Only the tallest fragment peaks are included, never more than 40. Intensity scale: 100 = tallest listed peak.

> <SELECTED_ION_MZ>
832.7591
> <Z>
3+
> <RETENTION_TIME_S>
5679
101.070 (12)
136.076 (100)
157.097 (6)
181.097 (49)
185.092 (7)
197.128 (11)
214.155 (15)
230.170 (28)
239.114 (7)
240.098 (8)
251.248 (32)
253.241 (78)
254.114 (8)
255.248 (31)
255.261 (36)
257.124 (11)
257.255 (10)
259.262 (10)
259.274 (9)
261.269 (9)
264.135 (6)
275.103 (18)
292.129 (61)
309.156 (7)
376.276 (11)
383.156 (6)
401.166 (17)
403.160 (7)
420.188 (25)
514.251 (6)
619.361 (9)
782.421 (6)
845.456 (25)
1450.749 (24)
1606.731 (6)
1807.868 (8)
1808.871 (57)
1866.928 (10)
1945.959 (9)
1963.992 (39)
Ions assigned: y1 (376.276), y3 (619.361), y5 (845.456), y10 (1450.749), y11++ (782.421), y14 (1866.928), y15 (1963.992), b2 (292.129), b3 (420.188), b2-NH3 (275.103), b3-NH3 (403.160), a2 (264.135), internal PS-CO (157.097), internal PS (185.092), internal QQ (257.124), internal PSSE (401.166), internal PSSEI (514.251), Q immonium (101.070), Y immonium (136.076), intact tag (230.170)
Sequence: YQQLPSSEITFSNRPENEK[+229.1629] - 99%
Mods: a TMT 6/10/11-plex tag on K19
Elemental formula: C106[13C]4H171N28[15N]O37
Mass error: +2.4 ppm
Explained intensity: 51%
Bonds covered: 9 of 18
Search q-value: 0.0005
Observed mass: 2495.255 Da
Order taken from the database: Y1-Q2, S6-E8, T10-R14, P15-E16, N17-E18

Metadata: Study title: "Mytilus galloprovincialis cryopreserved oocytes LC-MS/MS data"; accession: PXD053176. The biological source of the sample is Mytilus galloprovincialis. The protein sample was treated with trypsin for digestion. Run on LTQ Orbitrap Elite.